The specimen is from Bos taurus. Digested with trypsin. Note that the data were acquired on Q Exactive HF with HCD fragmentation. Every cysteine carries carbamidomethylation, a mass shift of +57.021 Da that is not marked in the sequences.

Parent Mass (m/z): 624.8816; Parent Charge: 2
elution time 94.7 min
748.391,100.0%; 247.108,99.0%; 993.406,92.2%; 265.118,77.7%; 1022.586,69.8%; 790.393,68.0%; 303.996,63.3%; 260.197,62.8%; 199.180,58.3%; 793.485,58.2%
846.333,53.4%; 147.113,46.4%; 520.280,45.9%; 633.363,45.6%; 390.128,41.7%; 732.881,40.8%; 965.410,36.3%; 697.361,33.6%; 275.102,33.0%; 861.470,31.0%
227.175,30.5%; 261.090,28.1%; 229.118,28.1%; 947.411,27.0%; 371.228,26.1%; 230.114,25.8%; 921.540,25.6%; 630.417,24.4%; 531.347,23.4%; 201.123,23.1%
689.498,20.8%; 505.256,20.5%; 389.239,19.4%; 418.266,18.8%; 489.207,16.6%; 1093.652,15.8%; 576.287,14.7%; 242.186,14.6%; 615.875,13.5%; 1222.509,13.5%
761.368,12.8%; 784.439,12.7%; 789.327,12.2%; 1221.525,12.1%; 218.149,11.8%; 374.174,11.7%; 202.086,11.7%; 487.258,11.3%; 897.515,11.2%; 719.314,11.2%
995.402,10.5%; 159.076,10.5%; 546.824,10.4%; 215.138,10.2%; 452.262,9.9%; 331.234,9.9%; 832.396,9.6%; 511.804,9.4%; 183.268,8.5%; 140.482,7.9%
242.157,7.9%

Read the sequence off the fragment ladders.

The neutral mass of the precursor (m/z 624.8816, 2+) is 1247.749 Da.

y ions: C-terminus first, starting mass water plus a proton (19.018):
y1 147.113: +128.095 = K
y2 218.149: +71.036 = A
y3 331.234: +113.085 = L/I
y4 418.266: +87.032 = S
y5 531.347: +113.081 = L/I
y6 630.417: +99.070 = V
y7 793.485: +163.068 = Y
y8 921.540: +128.055 = Q
y9 1022.586: +101.046 = T
From the final y ion to the whole peptide (MH+): 226.17 = perhaps L/I + L/I

Sequence with mass gaps: [gap 226.17]TQYVLSLAK. Leu and Ile weigh the same, so both are written L.

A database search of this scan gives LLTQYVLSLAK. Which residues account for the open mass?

LL weighs 226.168, for the gap of 226.17.
The peptide's calculated mass is 1247.749 Da.

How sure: high
Fragment matches:
147.113  y1
199.180  a2
201.123  y2-NH3
218.149  y2
227.175  b2
331.234  y3
418.266  y4
531.347  y5
615.875  parent-H2O²⁺
630.417  y6
793.485  y7
921.540  y8
1022.586  y9